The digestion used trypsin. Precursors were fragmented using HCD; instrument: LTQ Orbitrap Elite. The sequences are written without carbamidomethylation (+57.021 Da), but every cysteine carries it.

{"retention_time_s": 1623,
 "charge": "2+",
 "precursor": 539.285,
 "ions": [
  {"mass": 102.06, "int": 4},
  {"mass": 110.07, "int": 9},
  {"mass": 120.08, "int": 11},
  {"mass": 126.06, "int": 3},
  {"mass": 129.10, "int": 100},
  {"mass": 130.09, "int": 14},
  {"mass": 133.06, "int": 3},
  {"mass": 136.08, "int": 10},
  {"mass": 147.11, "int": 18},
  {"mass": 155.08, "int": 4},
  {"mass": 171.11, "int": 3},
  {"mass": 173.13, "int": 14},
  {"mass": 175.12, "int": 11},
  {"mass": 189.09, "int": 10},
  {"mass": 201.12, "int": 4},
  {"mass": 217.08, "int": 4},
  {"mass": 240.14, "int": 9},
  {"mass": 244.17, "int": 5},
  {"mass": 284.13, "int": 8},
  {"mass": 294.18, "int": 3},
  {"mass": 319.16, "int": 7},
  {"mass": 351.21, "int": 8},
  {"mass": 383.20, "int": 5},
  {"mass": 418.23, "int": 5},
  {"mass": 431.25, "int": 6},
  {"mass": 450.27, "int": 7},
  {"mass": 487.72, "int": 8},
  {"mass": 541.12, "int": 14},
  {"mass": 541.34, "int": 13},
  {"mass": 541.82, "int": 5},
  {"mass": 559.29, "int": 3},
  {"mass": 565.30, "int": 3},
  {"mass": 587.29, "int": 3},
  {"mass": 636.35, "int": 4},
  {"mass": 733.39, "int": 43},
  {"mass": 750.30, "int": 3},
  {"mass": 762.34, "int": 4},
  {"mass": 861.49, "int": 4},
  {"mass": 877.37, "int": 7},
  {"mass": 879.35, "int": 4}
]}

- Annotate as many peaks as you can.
  102.06 → immonium E
120.08 → immonium F
129.10 → y1-H2O
130.09 → y1-NH3
147.11 → y1
189.09 → a2
217.08 → b2
284.13 → internal-PGE
294.18 → y2
351.21 → y3
383.20 → internal-PGEV
431.25 → y8^2
450.27 → y4
587.29 → internal-PGEVGF
733.39 → y7
861.49 → y8

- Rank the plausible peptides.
  SEKPGEVGFK
Conf.: 99%

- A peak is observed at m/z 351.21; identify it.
  You are looking at y3 at m/z 351.21, which corresponds to the last 3 residues (GFK), charge 1+.

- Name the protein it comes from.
  Glutathione peroxidase-like peroxiredoxin GPX3 (GPX3, Q59WD3), residues 122 to 131.

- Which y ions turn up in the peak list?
  y1, y2, y3, y4, y7 and y8.